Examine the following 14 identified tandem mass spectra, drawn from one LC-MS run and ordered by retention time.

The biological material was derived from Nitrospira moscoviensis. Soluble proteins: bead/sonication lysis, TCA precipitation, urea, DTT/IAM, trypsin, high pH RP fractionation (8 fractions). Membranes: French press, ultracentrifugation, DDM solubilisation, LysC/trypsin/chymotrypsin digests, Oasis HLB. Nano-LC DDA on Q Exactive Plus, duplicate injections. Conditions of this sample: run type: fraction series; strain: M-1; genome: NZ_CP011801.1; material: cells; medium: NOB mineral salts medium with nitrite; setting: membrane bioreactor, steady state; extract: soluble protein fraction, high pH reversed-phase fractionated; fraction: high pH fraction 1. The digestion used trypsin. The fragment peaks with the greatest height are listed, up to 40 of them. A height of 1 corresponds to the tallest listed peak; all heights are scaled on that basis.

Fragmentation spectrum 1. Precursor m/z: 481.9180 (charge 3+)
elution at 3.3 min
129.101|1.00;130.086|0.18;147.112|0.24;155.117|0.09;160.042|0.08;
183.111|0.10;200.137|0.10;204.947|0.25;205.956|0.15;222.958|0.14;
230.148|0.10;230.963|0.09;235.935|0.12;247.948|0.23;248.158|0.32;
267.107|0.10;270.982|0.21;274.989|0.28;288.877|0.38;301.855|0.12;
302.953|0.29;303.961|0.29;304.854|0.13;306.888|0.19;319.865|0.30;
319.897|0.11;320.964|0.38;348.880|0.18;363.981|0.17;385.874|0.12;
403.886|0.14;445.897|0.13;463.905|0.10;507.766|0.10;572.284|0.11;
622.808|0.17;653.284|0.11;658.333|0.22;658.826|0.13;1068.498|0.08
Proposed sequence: KATEAARPQGGETK
ID confidence: probable
Precursor error: -10.8 ppm
Bond coverage: 6 of 13
Source protein: Uncharacterized protein (NITMOv2_1149, A0A0K2G9G4)
Position in protein: 102-115
Protein's organism: Nitrospira moscoviensis
Identified fragments:
147.112  y1
248.158  y2
507.766  y10++
572.284  y11++
622.808  y12++
658.333  y13++
200.137  b2
129.101  y1-H2O
130.086  y1-NH3
230.148  y2-H2O
183.111  b2-NH3

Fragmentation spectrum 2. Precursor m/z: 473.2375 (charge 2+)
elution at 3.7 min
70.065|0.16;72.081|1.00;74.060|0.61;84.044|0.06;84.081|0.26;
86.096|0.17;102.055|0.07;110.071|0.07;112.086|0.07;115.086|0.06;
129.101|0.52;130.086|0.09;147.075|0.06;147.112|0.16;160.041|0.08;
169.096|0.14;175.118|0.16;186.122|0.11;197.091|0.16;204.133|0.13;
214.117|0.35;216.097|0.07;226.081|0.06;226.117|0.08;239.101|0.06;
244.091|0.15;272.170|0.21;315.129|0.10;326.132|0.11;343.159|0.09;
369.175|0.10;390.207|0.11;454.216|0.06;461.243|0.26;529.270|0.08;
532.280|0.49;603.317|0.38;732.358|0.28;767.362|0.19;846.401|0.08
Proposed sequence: VNEAAASRQ
ID confidence: secure
Precursor error: -7.5 ppm
Bond coverage: 7 of 8
Source protein: Carrier domain-containing protein (NITMOv2_3387, A0A0K2GFZ8)
Position in protein: 80-88
Protein's organism: Nitrospira moscoviensis
Identified fragments:
147.075  y1
390.207  y3
461.243  y4
532.280  y5
603.317  y6
732.358  y7
846.401  y8
214.117  b2
343.159  b3
197.091  b2-NH3
326.132  b3-NH3
186.122  a2
216.097  internal NE-CO
226.081  internal NE-H2O
244.091  internal NE
315.129  internal NEA
72.081  V immonium
84.044  E-H2O immonium
102.055  E immonium
112.086  R-NH3 immonium

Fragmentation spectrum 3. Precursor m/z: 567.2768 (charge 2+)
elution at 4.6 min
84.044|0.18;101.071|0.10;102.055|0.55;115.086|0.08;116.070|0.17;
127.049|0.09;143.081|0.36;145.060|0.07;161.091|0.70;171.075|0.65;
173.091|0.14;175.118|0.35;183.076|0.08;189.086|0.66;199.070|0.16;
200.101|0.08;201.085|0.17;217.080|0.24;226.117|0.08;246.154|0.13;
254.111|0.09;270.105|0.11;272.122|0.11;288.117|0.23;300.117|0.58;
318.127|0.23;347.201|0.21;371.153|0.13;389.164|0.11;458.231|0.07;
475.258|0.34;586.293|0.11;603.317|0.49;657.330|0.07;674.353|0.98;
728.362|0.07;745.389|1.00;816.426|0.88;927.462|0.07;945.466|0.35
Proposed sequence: TSEAAAQQTAR
ID confidence: secure
Precursor error: -7.2 ppm
Bond coverage: 9 of 10
Source protein: 3-oxoacyl-(Acyl-carrier-protein) reductase (fabG, A0A0K2GHN6)
Position in protein: 36-46
Protein's organism: Nitrospira moscoviensis
Identified fragments:
175.118  y1
246.154  y2
347.201  y3
475.258  y4
603.317  y5
674.353  y6
745.389  y7
816.426  y8
945.466  y9
189.086  b2
318.127  b3
389.164  b4
458.231  y4-NH3
586.293  y5-NH3
657.330  y6-NH3
728.362  y7-NH3
927.462  y9-H2O
171.075  b2-H2O
300.117  b3-H2O
371.153  b4-H2O
161.091  a2
115.086  internal AA-CO
143.081  internal AA
173.091  internal TA
183.076  internal EA-H2O
199.070  internal SE-H2O
200.101  internal AQ
201.085  internal EA
217.080  internal SE
254.111  internal EAA-H2O
270.105  internal SEA-H2O
272.122  internal EAA
288.117  internal SEA
84.044  E-H2O immonium
101.071  Q immonium
102.055  E immonium

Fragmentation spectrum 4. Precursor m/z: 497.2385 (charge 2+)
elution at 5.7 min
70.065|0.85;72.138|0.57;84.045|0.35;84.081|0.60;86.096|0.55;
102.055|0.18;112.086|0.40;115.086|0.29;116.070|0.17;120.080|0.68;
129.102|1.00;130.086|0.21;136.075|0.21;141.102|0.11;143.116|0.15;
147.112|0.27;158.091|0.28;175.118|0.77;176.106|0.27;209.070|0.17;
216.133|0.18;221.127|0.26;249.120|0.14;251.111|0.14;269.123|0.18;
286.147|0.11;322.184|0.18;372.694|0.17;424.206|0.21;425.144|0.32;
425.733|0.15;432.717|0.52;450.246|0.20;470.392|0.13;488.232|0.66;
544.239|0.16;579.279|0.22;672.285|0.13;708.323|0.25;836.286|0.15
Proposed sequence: EREEQFR
ID confidence: secure
Precursor error: -5.1 ppm
Bond coverage: 6 of 6
Source protein: Putative Outer membrane chaperone Skp (Modular protein) (NITMOv2_3539, A0A0K2GG71)
Position in protein: 152-158
Protein's organism: Nitrospira moscoviensis
Identified fragments:
175.118  y1
322.184  y2
450.246  y3
579.279  y4
708.323  y5
432.717  y6++
286.147  b2
544.239  b4
672.285  b5
158.091  y1-NH3
424.206  y6-NH3++
269.123  b2-NH3
102.055  a1
488.232  p-H2O++
84.045  E-H2O immonium
112.086  R-NH3 immonium
120.080  F immonium

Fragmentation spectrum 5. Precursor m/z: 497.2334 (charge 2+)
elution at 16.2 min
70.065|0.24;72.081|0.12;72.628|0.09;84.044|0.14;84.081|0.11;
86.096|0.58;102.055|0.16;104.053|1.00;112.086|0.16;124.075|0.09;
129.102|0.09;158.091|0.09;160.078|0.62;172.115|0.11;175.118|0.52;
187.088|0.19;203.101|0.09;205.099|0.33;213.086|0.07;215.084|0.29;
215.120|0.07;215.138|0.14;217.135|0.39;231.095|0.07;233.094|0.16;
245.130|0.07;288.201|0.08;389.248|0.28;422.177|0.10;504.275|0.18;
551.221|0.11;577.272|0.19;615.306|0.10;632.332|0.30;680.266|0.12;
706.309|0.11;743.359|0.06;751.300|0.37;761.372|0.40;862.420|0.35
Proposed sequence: MTEQDTIR
ID confidence: secure
Precursor error: -7.5 ppm
Bond coverage: 7 of 7
Source protein: Hemerythrin-like domain-containing protein (NITMOv2_3944, A0A0K2GHI6)
Position in protein: 1-8
Protein's organism: Nitrospira moscoviensis
Identified fragments:
175.118  y1
288.201  y2
389.248  y3
504.275  y4
632.332  y5
761.372  y6
862.420  y7
233.094  b2
158.091  y1-NH3
615.306  y5-NH3
743.359  y6-H2O
215.084  b2-H2O
205.099  a2
203.101  internal TE-CO
213.086  internal TE-H2O
215.138  internal TI
231.095  internal TE
84.044  E-H2O immonium
86.096  L/I immonium
102.055  E immonium
104.053  M immonium
112.086  R-NH3 immonium

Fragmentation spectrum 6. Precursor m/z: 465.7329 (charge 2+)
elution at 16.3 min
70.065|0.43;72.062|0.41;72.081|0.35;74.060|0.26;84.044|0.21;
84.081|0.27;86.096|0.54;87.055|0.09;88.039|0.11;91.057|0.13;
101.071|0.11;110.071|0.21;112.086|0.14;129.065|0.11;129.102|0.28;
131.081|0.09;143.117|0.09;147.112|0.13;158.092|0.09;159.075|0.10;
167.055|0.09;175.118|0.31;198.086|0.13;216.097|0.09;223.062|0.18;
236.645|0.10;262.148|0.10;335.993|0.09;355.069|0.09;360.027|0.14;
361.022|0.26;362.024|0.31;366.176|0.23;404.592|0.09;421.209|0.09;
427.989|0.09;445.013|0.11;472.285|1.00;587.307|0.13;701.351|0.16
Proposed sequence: AGTNDPLSR
ID confidence: secure
Precursor error: -5.8 ppm
Bond coverage: 6 of 8
Source protein: asparagine synthase (glutamine-hydrolyzing) (NITMOv2_3394, A0A0K2GFQ5)
Position in protein: 470-478
Protein's organism: Nitrospira moscoviensis
Identified fragments:
175.118  y1
262.148  y2
472.285  y4
236.645  y4++
587.307  y5
701.351  y6
129.065  b2
158.092  y1-NH3
421.209  y8-H2O++
101.071  a2
131.081  internal GT-CO
159.075  internal GT
198.086  internal TN-H2O
216.097  internal TN
70.065  P immonium
74.060  T immonium
86.096  L/I immonium
87.055  N immonium
88.039  D immonium
112.086  R-NH3 immonium

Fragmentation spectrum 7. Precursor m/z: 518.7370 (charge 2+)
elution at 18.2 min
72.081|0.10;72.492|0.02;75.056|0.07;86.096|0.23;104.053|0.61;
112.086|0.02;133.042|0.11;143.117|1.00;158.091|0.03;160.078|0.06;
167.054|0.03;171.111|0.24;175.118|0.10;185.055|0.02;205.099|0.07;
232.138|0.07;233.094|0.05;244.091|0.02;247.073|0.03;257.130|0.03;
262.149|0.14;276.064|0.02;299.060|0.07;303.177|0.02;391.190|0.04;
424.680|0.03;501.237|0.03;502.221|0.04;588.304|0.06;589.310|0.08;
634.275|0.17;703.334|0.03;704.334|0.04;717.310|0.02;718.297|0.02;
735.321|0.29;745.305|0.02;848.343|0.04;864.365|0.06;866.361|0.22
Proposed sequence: GIMTDQESR
ID confidence: secure
Precursor error: -5.8 ppm
Bond coverage: 6 of 8
Source protein: Small ribosomal subunit protein uS8 (rpsH, A0A0K2G9M0)
Position in protein: 110-118
Protein's organism: Nitrospira moscoviensis
Identified fragments:
175.118  y1
262.149  y2
391.190  y3
634.275  y5
735.321  y6
866.361  y7
171.111  b2
158.091  y1-NH3
501.237  y4-H2O
502.221  y4-NH3
717.310  y6-H2O
718.297  y6-NH3
848.343  y7-H2O
424.680  y7-H2O++
143.117  a2
205.099  internal MT-CO
233.094  internal MT
244.091  internal DQ
86.096  L/I immonium
104.053  M immonium
112.086  R-NH3 immonium

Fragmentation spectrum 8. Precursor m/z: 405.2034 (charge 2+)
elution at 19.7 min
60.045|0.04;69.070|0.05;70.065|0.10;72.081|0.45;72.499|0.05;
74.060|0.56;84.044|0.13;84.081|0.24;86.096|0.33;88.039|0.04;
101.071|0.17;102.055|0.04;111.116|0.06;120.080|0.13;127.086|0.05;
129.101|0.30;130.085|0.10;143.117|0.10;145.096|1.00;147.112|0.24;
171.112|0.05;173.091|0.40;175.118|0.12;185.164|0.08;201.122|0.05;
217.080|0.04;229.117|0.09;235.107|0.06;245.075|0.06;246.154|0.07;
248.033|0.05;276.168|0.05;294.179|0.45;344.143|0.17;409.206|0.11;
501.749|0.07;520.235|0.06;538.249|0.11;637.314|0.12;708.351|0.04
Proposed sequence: TAVEDFK
ID confidence: secure
Precursor error: -5.5 ppm
Bond coverage: 6 of 6
Source protein: Sulfopyruvate decarboxylase, alpha subunit (comD, A0A0K2G8W0)
Position in protein: 132-138
Protein's organism: Nitrospira moscoviensis
Identified fragments:
147.112  y1
294.179  y2
409.206  y3
538.249  y4
637.314  y5
708.351  y6
173.091  b2
129.101  y1-H2O
130.085  y1-NH3
276.168  y2-H2O
520.235  y4-H2O
74.060  a1
145.096  a2
143.117  internal AV-CO
171.112  internal AV
201.122  internal VE-CO
217.080  internal ED-CO
229.117  internal VE
245.075  internal ED
344.143  internal VED
72.081  V immonium
84.044  E-H2O immonium
84.081  K-NH3 immonium
88.039  D immonium
102.055  E immonium
120.080  F immonium

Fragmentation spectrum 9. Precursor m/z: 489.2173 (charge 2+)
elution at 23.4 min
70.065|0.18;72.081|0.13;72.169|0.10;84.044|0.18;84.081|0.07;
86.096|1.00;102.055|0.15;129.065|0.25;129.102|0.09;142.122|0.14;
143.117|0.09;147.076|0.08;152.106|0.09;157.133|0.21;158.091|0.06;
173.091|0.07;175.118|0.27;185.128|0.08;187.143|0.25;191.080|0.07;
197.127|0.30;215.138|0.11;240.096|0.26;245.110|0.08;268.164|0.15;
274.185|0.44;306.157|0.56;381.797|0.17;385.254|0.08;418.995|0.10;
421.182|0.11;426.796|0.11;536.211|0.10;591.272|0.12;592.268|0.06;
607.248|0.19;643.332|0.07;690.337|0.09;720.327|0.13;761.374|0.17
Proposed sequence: EQLADDMR
ID confidence: secure
Precursor error: -8.5 ppm
Bond coverage: 6 of 7
Source protein: Putative helicase (NITMOv2_3787, A0A0K2GGT4)
Position in protein: 76-83
Protein's organism: Nitrospira moscoviensis
Identified fragments:
175.118  y1
306.157  y2
421.182  y3
536.211  y4
607.248  y5
720.327  y6
158.091  y1-NH3
240.096  b2-H2O
102.055  a1
157.133  internal LA-CO
185.128  internal LA
84.044  E-H2O immonium
86.096  L/I immonium

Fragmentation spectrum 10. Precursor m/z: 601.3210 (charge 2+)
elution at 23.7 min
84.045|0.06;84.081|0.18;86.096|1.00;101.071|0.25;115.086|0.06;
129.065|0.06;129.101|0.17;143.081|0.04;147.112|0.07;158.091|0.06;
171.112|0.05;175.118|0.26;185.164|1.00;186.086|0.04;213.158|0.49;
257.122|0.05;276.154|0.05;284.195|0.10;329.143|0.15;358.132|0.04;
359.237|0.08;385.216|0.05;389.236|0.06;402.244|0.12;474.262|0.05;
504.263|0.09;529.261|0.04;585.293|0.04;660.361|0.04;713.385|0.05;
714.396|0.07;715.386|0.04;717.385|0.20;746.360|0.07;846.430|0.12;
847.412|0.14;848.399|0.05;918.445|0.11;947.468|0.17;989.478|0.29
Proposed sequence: IVAATNQDLEK
ID confidence: secure
Precursor error: -6.3 ppm
Bond coverage: 8 of 10
Source protein: Acetoacetate metabolism regulatory protein AtoC (atoC, A0A0K2GCK2)
Position in protein: 280-290
Protein's organism: Nitrospira moscoviensis
Identified fragments:
147.112  y1
276.154  y2
389.236  y3
504.263  y4
746.360  y6
847.412  y7
918.445  y8
989.478  y9
213.158  b2
284.195  b3
129.101  y1-H2O
185.164  a2
115.086  internal AA-CO
143.081  internal AA
171.112  internal VA
358.132  internal NQD
84.045  E-H2O immonium
84.081  K-NH3 immonium
86.096  L/I immonium
101.071  Q immonium
Likely co-fragmented peptide: AGQTEGSVDLAR [z=2] - b2 129.065, y1 175.118, b3 257.122, y3 359.237, y4 474.262, y6 660.361, y7 717.385, y8 846.430, y9 947.468

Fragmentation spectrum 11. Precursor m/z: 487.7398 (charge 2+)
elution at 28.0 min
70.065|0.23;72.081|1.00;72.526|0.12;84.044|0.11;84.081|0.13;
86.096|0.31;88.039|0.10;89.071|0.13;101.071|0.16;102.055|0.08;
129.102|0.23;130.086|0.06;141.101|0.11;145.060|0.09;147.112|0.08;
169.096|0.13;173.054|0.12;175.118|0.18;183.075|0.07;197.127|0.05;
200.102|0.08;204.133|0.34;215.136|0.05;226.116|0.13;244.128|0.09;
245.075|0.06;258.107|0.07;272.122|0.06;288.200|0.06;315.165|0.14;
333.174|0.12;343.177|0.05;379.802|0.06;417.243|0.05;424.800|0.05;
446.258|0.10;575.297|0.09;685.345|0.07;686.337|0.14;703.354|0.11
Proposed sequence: DGVQELEGK
ID confidence: secure
Precursor error: -6.8 ppm
Bond coverage: 7 of 8
Source protein: Cell division protein FtsX (NITMOv2_3560, A0A0K2GH69)
Position in protein: 70-78
Protein's organism: Nitrospira moscoviensis
Identified fragments:
147.112  y1
204.133  y2
333.174  y3
446.258  y4
575.297  y5
703.354  y6
173.054  b2
272.122  b3
129.102  y1-H2O
130.086  y1-NH3
315.165  y3-H2O
685.345  y6-H2O
686.337  y6-NH3
343.177  y6-H2O++
88.039  a1
145.060  a2
244.128  a3
258.107  internal QE
72.081  V immonium
84.044  E-H2O immonium
84.081  K-NH3 immonium
86.096  L/I immonium
101.071  Q immonium
102.055  E immonium

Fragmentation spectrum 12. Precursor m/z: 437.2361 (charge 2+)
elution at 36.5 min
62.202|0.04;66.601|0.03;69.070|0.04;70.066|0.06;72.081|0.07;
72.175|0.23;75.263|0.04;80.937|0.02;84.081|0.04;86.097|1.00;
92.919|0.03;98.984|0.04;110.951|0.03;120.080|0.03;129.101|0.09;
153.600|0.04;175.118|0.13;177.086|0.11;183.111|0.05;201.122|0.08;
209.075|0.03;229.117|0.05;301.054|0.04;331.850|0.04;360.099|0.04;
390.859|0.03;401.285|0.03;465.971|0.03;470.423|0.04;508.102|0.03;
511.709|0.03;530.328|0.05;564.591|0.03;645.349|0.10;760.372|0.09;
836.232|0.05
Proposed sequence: IDDEILR
ID confidence: secure
Precursor error: -3.1 ppm
Bond coverage: 5 of 6
Source protein: Bifunctional chorismate mutase/prephenate dehydratase (pheA, A0A0K2G777)
Position in protein: 15-21
Protein's organism: Nitrospira moscoviensis
Identified fragments:
175.118  y1
401.285  y3
530.328  y4
645.349  y5
760.372  y6
229.117  b2
201.122  a2
360.099  internal DDE
86.097  L/I immonium

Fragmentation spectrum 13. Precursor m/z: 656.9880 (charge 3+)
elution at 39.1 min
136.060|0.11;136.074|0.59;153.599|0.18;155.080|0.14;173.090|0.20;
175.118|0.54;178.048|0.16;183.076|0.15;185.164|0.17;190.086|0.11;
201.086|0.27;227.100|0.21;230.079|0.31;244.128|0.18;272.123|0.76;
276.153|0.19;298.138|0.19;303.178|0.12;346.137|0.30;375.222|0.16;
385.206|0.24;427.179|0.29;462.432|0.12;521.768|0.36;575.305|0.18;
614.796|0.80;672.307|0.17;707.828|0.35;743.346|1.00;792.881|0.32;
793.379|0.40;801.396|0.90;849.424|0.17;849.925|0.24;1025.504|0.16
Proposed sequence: DGVLVAADGEPESRPATER
ID confidence: probable
Precursor error: -6.4 ppm
Bond coverage: 8 of 18
Source protein: Putative RND efflux system, membrane fusion protein (NITMOv2_0021, A0A0K2G6B4)
Position in protein: 352-370
Protein's organism: Nitrospira moscoviensis
Identified fragments:
175.118  y1
521.768  y9++
614.796  y11++
672.307  y12++
707.828  y13++
743.346  y14++
792.881  y15++
849.424  y16++
272.123  b3
385.206  b4
1025.504  y9-NH3
244.128  a3
155.080  internal AT-H2O
173.090  internal AT
227.100  internal EP
793.379  y15++ isotope
849.925  y16++ isotope

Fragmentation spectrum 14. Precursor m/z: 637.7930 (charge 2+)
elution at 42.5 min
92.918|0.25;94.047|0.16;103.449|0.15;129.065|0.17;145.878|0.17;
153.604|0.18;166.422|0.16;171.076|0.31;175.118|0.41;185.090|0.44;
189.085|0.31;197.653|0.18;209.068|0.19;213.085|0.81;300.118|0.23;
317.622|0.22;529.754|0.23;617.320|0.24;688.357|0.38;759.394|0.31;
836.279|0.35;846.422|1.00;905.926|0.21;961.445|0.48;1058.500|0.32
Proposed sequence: TDPDSAADDVLR
ID confidence: secure
Precursor error: -5.6 ppm
Bond coverage: 7 of 11
Source protein: Glycoside hydrolase, family 57 (NITMOv2_3743, A0A0K2GH10)
Position in protein: 350-361
Protein's organism: Nitrospira moscoviensis
Identified fragments:
175.118  y1
617.320  y5
688.357  y6
759.394  y7
846.422  y8
961.445  y9
1058.500  y10
529.754  y10++
189.085  a2
185.090  internal DP-CO
213.085  internal DP
300.118  internal PDS